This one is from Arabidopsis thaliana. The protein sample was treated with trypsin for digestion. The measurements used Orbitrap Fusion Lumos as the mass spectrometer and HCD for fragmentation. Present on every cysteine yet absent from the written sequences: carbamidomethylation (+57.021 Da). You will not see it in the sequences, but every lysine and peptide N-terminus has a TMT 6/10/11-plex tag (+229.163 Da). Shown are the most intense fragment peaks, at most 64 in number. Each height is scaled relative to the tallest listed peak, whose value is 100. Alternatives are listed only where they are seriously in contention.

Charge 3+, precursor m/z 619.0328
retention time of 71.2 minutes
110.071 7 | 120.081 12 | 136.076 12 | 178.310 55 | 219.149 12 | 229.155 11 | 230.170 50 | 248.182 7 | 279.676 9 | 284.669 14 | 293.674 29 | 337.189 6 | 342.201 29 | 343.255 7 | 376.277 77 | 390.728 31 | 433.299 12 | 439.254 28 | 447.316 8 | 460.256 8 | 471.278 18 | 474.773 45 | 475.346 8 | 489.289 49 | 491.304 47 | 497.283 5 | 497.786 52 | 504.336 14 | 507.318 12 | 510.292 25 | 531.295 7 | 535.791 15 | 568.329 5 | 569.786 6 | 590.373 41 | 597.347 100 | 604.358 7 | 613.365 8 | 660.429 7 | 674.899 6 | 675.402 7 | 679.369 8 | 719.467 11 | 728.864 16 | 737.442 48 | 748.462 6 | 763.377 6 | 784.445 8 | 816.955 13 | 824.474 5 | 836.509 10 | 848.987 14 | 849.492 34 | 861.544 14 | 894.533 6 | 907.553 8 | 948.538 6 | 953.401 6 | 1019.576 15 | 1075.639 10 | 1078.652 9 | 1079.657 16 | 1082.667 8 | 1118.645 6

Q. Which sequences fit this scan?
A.
#1 GTTPPPPAAVFVDK - 0.99

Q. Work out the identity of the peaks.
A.
| m/z | ion |
|---|---|
| 120.081 | Imm-F |
| 230.170 | tag ion |
| 337.189 | PPAA internal |
| 376.277 | y1 |
| 460.256 | PPPPA internal |
| 471.278 | b3-18 |
| 489.289 | b3 |
| 491.304 | y2 |
| 531.295 | PPPPAA internal |
| 568.329 | b4-18 |
| 590.373 | y3 |
| 674.899 | y11-18^2 |
| 675.402 | y11-18^2 isotope |
| 737.442 | y4 |
| 836.509 | y5 |
| 907.553 | y6 |
| 948.538 | b8 |
| 1019.576 | b9 |
| 1075.639 | y8 |
| 1118.645 | b10 |

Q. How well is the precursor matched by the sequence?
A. The expected m/z is 619.0292, making the error +5.9 ppm.

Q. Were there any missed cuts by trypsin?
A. No missed cleavages.